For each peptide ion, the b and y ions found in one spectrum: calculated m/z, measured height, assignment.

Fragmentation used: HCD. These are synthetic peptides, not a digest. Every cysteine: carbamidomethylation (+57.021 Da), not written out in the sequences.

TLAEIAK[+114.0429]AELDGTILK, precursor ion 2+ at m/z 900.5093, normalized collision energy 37
mz=147.11 | h=0.17 | annotation=y1
mz=215.14 | h=1.00 | annotation=b2
mz=260.20 | h=0.23 | annotation=y2
mz=286.18 | h=0.64 | annotation=b3
mz=373.28 | h=0.11 | annotation=y3
mz=415.22 | h=0.63 | annotation=b4
mz=474.33 | h=0.06 | annotation=y4
mz=528.30 | h=0.12 | annotation=b5
mz=531.35 | h=0.46 | annotation=y5
mz=599.34 | h=0.06 | annotation=b6
mz=646.38 | h=0.23 | annotation=y6
mz=759.46 | h=0.28 | annotation=y7
mz=888.50 | h=0.31 | annotation=y8
mz=959.54 | h=0.76 | annotation=y9
mz=1201.68 | h=0.31 | annotation=y10
mz=1272.72 | h=0.53 | annotation=y11
mz=1385.80 | h=0.15 | annotation=y12

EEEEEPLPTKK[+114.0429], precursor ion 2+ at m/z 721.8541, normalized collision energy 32
mz=259.09 | h=0.47 | annotation=b2
mz=261.16 | h=0.12 | annotation=y1
mz=388.14 | h=0.21 | annotation=b3
mz=389.25 | h=0.20 | annotation=y2
mz=399.25 | h=0.03 | annotation=y6^2+
mz=490.30 | h=0.05 | annotation=y3
mz=517.18 | h=0.08 | annotation=b4
mz=587.35 | h=1.00 | annotation=y4
mz=646.22 | h=0.05 | annotation=b5
mz=700.44 | h=0.09 | annotation=y5
mz=743.27 | h=0.02 | annotation=b6
mz=797.49 | h=0.90 | annotation=y6
mz=856.36 | h=0.03 | annotation=b7
mz=926.53 | h=0.09 | annotation=y7
mz=1055.57 | h=0.09 | annotation=y8
mz=1184.62 | h=0.08 | annotation=y9

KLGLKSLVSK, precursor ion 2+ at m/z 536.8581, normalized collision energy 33
mz=147.11 | h=0.44 | annotation=y1
mz=234.14 | h=0.68 | annotation=y2
mz=242.19 | h=0.14 | annotation=b2
mz=299.21 | h=0.03 | annotation=b3
mz=333.21 | h=0.10 | annotation=y3
mz=412.29 | h=0.11 | annotation=b4
mz=416.27 | h=0.14 | annotation=y8^2+
mz=446.30 | h=0.05 | annotation=y4
mz=472.81 | h=0.29 | annotation=y9^2+
mz=533.33 | h=0.21 | annotation=y5
mz=540.39 | h=0.10 | annotation=b5
mz=661.42 | h=0.21 | annotation=y6
mz=740.50 | h=0.11 | annotation=b7
mz=774.51 | h=0.08 | annotation=y7
mz=831.53 | h=1.00 | annotation=y8
mz=839.57 | h=0.38 | annotation=b8
mz=926.60 | h=0.22 | annotation=b9
mz=944.61 | h=0.57 | annotation=y9

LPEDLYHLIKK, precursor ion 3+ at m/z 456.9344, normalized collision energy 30
mz=147.11 | h=0.24 | annotation=y1
mz=211.14 | h=0.61 | annotation=b2
mz=275.21 | h=0.20 | annotation=y2
mz=319.72 | h=0.04 | annotation=y5^2+
mz=388.29 | h=0.11 | annotation=y3
mz=434.71 | h=0.13 | annotation=b7^2+
mz=455.21 | h=0.13 | annotation=b4
mz=491.26 | h=0.04 | annotation=b8^2+
mz=501.38 | h=0.17 | annotation=y4
mz=579.83 | h=0.33 | annotation=y9^2+
mz=628.36 | h=1.00 | annotation=y10^2+
mz=638.43 | h=0.15 | annotation=y5
mz=801.50 | h=0.13 | annotation=y6
mz=868.42 | h=0.15 | annotation=b7
mz=914.58 | h=0.04 | annotation=y7
mz=981.50 | h=0.13 | annotation=b8
mz=1029.61 | h=0.15 | annotation=y8
mz=1158.65 | h=0.09 | annotation=y9

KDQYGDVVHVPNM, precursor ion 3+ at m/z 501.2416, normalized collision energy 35
mz=150.06 | h=0.69 | annotation=y1
mz=244.13 | h=0.07 | annotation=b2
mz=264.10 | h=0.03 | annotation=y2
mz=296.64 | h=0.01 | annotation=b5^2+
mz=361.15 | h=0.04 | annotation=y3
mz=372.19 | h=0.11 | annotation=b3
mz=521.75 | h=1.00 | annotation=b9^2+
mz=535.25 | h=0.05 | annotation=b4
mz=571.29 | h=0.32 | annotation=b10^2+
mz=592.27 | h=0.02 | annotation=b5
mz=619.81 | h=0.02 | annotation=b11^2+
mz=676.83 | h=0.07 | annotation=b12^2+
mz=707.30 | h=0.17 | annotation=b6
mz=806.37 | h=0.05 | annotation=b7
mz=905.44 | h=0.23 | annotation=b8
mz=1042.50 | h=0.06 | annotation=b9
mz=1141.56 | h=0.06 | annotation=b10

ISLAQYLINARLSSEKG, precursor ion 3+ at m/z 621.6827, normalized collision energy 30
mz=201.12 | h=0.44 | annotation=b2
mz=204.13 | h=0.12 | annotation=y2
mz=314.21 | h=0.09 | annotation=b3
mz=333.18 | h=0.03 | annotation=y3
mz=385.24 | h=0.06 | annotation=b4
mz=420.21 | h=0.05 | annotation=y4
mz=481.26 | h=0.09 | annotation=y9^2+
mz=537.80 | h=0.14 | annotation=y10^2+
mz=594.34 | h=0.25 | annotation=y11^2+
mz=675.87 | h=0.51 | annotation=y12^2+
mz=676.37 | h=0.39 | annotation=b6
mz=739.90 | h=0.50 | annotation=y13^2+
mz=775.42 | h=1.00 | annotation=y14^2+
mz=776.43 | h=0.23 | annotation=y7
mz=831.96 | h=0.46 | annotation=y15^2+
mz=847.46 | h=0.05 | annotation=y8
mz=875.48 | h=0.65 | annotation=y16^2+
mz=961.51 | h=0.21 | annotation=y9
mz=1074.59 | h=0.17 | annotation=y10
mz=1187.67 | h=0.11 | annotation=y11
mz=1350.74 | h=0.07 | annotation=y12

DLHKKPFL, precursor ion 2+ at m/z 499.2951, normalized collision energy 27
mz=132.10 | h=0.02 | annotation=y1
mz=229.12 | h=0.03 | annotation=b2
mz=279.17 | h=0.04 | annotation=y2
mz=360.21 | h=0.02 | annotation=b6^2+
mz=366.18 | h=0.23 | annotation=b3
mz=376.22 | h=0.23 | annotation=y3
mz=385.24 | h=1.00 | annotation=y6^2+
mz=433.75 | h=0.43 | annotation=b7^2+
mz=441.78 | h=0.35 | annotation=y7^2+
mz=494.27 | h=0.11 | annotation=b4
mz=504.32 | h=0.13 | annotation=y4
mz=622.37 | h=0.08 | annotation=b5
mz=632.41 | h=0.26 | annotation=y5
mz=719.42 | h=0.02 | annotation=b6
mz=769.47 | h=0.11 | annotation=y6
mz=866.49 | h=0.01 | annotation=b7

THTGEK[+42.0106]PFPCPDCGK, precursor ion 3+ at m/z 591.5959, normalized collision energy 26
mz=147.11 | h=0.04 | annotation=y1
mz=239.11 | h=0.04 | annotation=b2
mz=348.67 | h=0.27 | annotation=b6^2+
mz=364.16 | h=0.05 | annotation=y3
mz=397.20 | h=0.19 | annotation=b7^2+
mz=417.17 | h=0.36 | annotation=y7^2+
mz=470.73 | h=0.06 | annotation=b8^2+
mz=526.23 | h=0.05 | annotation=b5
mz=539.23 | h=0.03 | annotation=y9^2+
mz=576.24 | h=0.33 | annotation=y5
mz=696.33 | h=0.61 | annotation=b6
mz=736.28 | h=0.06 | annotation=y6
mz=793.38 | h=0.01 | annotation=b7
mz=833.33 | h=1.00 | annotation=y7
mz=940.45 | h=0.19 | annotation=b8
mz=980.40 | h=0.04 | annotation=y8
mz=1077.45 | h=0.07 | annotation=y9

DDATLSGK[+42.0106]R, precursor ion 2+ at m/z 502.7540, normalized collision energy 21
mz=175.12 | h=0.04 | annotation=y1
mz=231.06 | h=0.26 | annotation=b2
mz=301.68 | h=0.02 | annotation=y5^2+
mz=302.10 | h=0.28 | annotation=b3
mz=345.22 | h=0.02 | annotation=y2
mz=352.21 | h=0.04 | annotation=y6^2+
mz=387.73 | h=0.11 | annotation=y7^2+
mz=402.25 | h=0.35 | annotation=y3
mz=403.15 | h=0.34 | annotation=b4
mz=489.28 | h=1.00 | annotation=y4
mz=516.23 | h=0.10 | annotation=b5
mz=602.36 | h=0.65 | annotation=y5
mz=603.26 | h=0.07 | annotation=b6
mz=703.41 | h=0.40 | annotation=y6
mz=774.45 | h=0.12 | annotation=y7

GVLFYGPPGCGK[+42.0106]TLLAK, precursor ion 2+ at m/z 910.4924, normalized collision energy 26
mz=147.11 | h=0.04 | annotation=y1
mz=157.10 | h=0.03 | annotation=b2
mz=218.15 | h=0.09 | annotation=y2
mz=270.18 | h=0.38 | annotation=b3
mz=331.23 | h=0.07 | annotation=y3
mz=417.25 | h=0.18 | annotation=b4
mz=444.32 | h=0.03 | annotation=y4
mz=543.80 | h=0.04 | annotation=y10^2+
mz=545.37 | h=0.05 | annotation=y5
mz=580.31 | h=0.11 | annotation=b5
mz=592.33 | h=0.92 | annotation=y11^2+
mz=620.84 | h=0.31 | annotation=y12^2+
mz=637.33 | h=0.13 | annotation=b6
mz=702.37 | h=0.23 | annotation=y13^2+
mz=734.39 | h=0.02 | annotation=b7
mz=772.49 | h=0.06 | annotation=y7
mz=775.91 | h=0.17 | annotation=y14^2+
mz=832.45 | h=0.09 | annotation=y15^2+
mz=932.52 | h=0.03 | annotation=y8
mz=989.54 | h=0.07 | annotation=y9
mz=1048.49 | h=0.02 | annotation=b10
mz=1086.60 | h=0.20 | annotation=y10
mz=1183.65 | h=0.86 | annotation=y11
mz=1240.67 | h=1.00 | annotation=y12
mz=1275.62 | h=0.02 | annotation=b12
mz=1376.67 | h=0.02 | annotation=b13
mz=1403.74 | h=0.38 | annotation=y13
mz=1489.75 | h=0.02 | annotation=b14
mz=1550.80 | h=0.06 | annotation=y14
mz=1602.83 | h=0.02 | annotation=b15

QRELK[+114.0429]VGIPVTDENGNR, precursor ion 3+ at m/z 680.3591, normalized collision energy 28
mz=175.12 | h=0.01 | annotation=y1
mz=285.17 | h=0.01 | annotation=b2
mz=385.22 | h=0.02 | annotation=b5^2+
mz=414.21 | h=0.02 | annotation=b3
mz=434.75 | h=0.04 | annotation=b6^2+
mz=460.23 | h=0.03 | annotation=y4
mz=463.26 | h=0.07 | annotation=b7^2+
mz=501.24 | h=0.69 | annotation=y9^2+
mz=519.81 | h=0.16 | annotation=b8^2+
mz=527.29 | h=0.09 | annotation=b4
mz=557.78 | h=0.02 | annotation=y10^2+
mz=568.33 | h=0.02 | annotation=b9^2+
mz=589.27 | h=0.07 | annotation=y5
mz=617.87 | h=0.02 | annotation=b10^2+
mz=704.30 | h=0.08 | annotation=y6
mz=769.43 | h=0.08 | annotation=b5
mz=805.34 | h=0.39 | annotation=y7
mz=868.50 | h=0.06 | annotation=b6
mz=904.41 | h=0.11 | annotation=y8
mz=925.52 | h=0.13 | annotation=b7
mz=1001.46 | h=1.00 | annotation=y9
mz=1038.61 | h=0.39 | annotation=b8
mz=1114.55 | h=0.02 | annotation=y10
mz=1171.57 | h=0.05 | annotation=y11

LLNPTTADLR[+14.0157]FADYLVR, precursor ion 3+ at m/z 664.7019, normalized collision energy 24
mz=227.18 | h=0.26 | annotation=b2
mz=341.22 | h=0.20 | annotation=b3
mz=550.33 | h=0.05 | annotation=y4
mz=583.84 | h=0.14 | annotation=y9^2+
mz=641.35 | h=0.02 | annotation=y10^2+
mz=664.37 | h=0.01 | annotation=b12^2+
mz=665.36 | h=0.07 | annotation=y5
mz=676.87 | h=0.03 | annotation=y11^2+
mz=727.39 | h=0.04 | annotation=y12^2+
mz=777.92 | h=0.06 | annotation=y13^2+
mz=826.43 | h=1.00 | annotation=b8
mz=883.47 | h=0.71 | annotation=y7
mz=940.01 | h=0.04 | annotation=y16^2+

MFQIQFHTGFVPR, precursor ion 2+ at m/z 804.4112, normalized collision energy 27
mz=272.17 | h=0.44 | annotation=y2
mz=279.12 | h=0.26 | annotation=b2
mz=407.17 | h=1.00 | annotation=b3
mz=520.26 | h=0.21 | annotation=b4
mz=544.79 | h=0.16 | annotation=y9^2+
mz=575.33 | h=0.33 | annotation=y5
mz=648.32 | h=0.21 | annotation=b5
mz=665.36 | h=0.37 | annotation=y11^2+
mz=676.38 | h=0.35 | annotation=y6
mz=738.89 | h=0.24 | annotation=y12^2+
mz=795.39 | h=0.63 | annotation=b6
mz=813.44 | h=0.80 | annotation=y7
mz=932.44 | h=0.19 | annotation=b7
mz=960.51 | h=0.84 | annotation=y8
mz=1033.49 | h=0.16 | annotation=b8
mz=1088.56 | h=0.93 | annotation=y9
mz=1201.65 | h=0.46 | annotation=y10
mz=1336.65 | h=0.29 | annotation=b11